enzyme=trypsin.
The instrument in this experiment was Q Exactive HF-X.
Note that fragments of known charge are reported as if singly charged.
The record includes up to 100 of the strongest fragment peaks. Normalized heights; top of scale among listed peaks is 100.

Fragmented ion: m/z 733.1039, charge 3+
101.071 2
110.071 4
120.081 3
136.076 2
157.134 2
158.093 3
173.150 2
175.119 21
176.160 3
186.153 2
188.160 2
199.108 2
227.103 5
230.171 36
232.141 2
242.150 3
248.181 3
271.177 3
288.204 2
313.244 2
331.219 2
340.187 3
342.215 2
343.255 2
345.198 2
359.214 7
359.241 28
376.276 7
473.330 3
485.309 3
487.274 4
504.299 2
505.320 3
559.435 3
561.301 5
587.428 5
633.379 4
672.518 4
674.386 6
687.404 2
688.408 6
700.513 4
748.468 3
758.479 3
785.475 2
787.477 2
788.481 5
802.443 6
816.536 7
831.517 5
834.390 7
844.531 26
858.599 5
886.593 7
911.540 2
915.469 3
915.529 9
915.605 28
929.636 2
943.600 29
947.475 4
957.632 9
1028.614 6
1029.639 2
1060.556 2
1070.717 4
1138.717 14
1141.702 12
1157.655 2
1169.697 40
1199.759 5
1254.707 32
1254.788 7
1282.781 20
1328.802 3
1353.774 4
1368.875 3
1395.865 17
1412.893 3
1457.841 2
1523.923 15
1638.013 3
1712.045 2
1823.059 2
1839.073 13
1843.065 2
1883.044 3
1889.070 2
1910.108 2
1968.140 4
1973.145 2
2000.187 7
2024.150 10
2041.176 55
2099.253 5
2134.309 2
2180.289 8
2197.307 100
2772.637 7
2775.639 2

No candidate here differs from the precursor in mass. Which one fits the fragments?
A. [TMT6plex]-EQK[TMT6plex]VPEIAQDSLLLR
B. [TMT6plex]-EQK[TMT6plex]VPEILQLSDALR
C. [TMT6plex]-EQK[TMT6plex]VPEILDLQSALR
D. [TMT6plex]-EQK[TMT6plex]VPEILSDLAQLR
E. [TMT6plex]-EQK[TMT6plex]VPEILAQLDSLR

B - [TMT6plex]-EQK[TMT6plex]VPEILQLSDALR. Ion types: b and y; matched: 15 for A, 21 for B, 19 for C, 17 for D and 18 for E.

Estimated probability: 0.99
Peaks accounted for:
mz,ion
101.071,immonium Q
158.093,y1-NH3
175.119,y1
230.171,tag ion
271.177,y2-NH3
288.204,y2
331.219,a1
340.187,PEI internal
342.215,y3-NH3
359.214,b1
359.241,y3
487.274,b2
561.301,y5
633.379,b7-NH3++
674.386,y6
802.443,y7
816.536,a3
844.531,b3
915.529,y8
915.605,a4
943.600,b4
1028.614,y9
1141.702,a6
1157.655,y10
1169.697,b6
1254.707,y11
1254.788,a7
1282.781,b7
1353.774,y12
1395.865,b8
1523.923,b9
1839.073,b12
1910.108,b13
2197.307,prec